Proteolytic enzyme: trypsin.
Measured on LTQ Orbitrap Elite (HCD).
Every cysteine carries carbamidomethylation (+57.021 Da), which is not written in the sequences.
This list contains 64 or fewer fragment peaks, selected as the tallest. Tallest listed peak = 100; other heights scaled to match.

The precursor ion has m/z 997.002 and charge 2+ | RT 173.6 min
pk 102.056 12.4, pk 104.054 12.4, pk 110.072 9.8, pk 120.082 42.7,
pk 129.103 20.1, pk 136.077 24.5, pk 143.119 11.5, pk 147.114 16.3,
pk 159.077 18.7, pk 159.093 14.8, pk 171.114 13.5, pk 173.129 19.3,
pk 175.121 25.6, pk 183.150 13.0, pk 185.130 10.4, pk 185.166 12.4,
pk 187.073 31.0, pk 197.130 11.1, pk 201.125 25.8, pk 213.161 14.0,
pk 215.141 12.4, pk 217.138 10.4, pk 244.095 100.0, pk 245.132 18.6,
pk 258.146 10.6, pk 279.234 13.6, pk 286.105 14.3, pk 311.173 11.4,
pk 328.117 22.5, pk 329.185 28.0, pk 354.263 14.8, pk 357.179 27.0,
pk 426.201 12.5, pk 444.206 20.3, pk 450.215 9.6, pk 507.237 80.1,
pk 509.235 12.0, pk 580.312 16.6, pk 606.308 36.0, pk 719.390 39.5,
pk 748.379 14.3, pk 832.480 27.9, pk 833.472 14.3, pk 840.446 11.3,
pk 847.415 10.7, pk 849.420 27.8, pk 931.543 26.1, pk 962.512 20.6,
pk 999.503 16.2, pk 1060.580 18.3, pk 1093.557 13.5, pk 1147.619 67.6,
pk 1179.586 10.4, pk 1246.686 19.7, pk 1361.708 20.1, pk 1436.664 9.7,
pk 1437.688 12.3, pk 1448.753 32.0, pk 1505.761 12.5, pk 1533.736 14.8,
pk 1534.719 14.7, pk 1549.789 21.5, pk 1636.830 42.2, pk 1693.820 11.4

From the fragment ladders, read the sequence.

The precursor, m/z 997.002 with charge state 2+, has neutral mass 1991.989 Da.

From the C-terminus, the y series, with water plus one proton (19.018) as its origin:
y1 175.121: +156.103 = R
y? 450.215: +275.094 = a mass that would fit M(+15.99) + Q
y? 507.237: +57.022 = G
y? 606.308: +99.071 = V
y? 719.390: +113.082 = L/I
y? 832.480: +113.090 = L/I
y? 931.543: +99.063 = V
y? 1060.580: +129.037 = E
y? 1147.619: +87.039 = S
y? 1246.686: +99.067 = V
y? 1361.708: +115.022 = D
y? 1448.753: +87.045 = S
y? 1549.789: +101.036 = T
y? 1636.830: +87.041 = S
Remainder from the last y ion to MH+: 356.17 = an unread stretch

We read the b series from the N-terminus, starting from a proton (1.007):
b? 187.073: +186.066 = a mass that would fit W, or A + D, or E + G
b? 244.095: +57.022 = G
b? 357.179: +113.084 = L/I
b? 444.206: +87.027 = S

Together the steps give <gap 186.066>GLSTSDVSEVLLVG<gap 275.094>R, with each open stretch written as its mass. Each L may be isoleucine.

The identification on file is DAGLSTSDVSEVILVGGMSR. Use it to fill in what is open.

186.066 Da is DA, whose residues add up to 186.064.
275.094 Da is GMS, whose residues add up to 275.094.
Total: 1991.983 Da calculated, 1991.989 Da from the precursor.

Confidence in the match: firm, 99%
Fragment annotation: 102.056 (E immonium), 104.054 (M immonium), 143.119 (int. GL-CO), 159.077 (a2), 171.114 (int. GL), 173.129 (int. LS-CO), 175.121 (y1), 185.166 (int. VI-CO), 187.073 (b2), 201.125 (int. LS), 213.161 (int. VI), 244.095 (b3), 258.146 (int. GLS), 329.185 (a4), 357.179 (b4), 426.201 (b5-H2O), 444.206 (b5), 450.215 (y4), 507.237 (y5), 606.308 (y6), 719.390 (y7), 832.480 (y8), 931.543 (y9), 1060.580 (y10), 1147.619 (y11), 1246.686 (y12), 1361.708 (y13), 1448.753 (y14), 1549.789 (y15), 1636.830 (y16)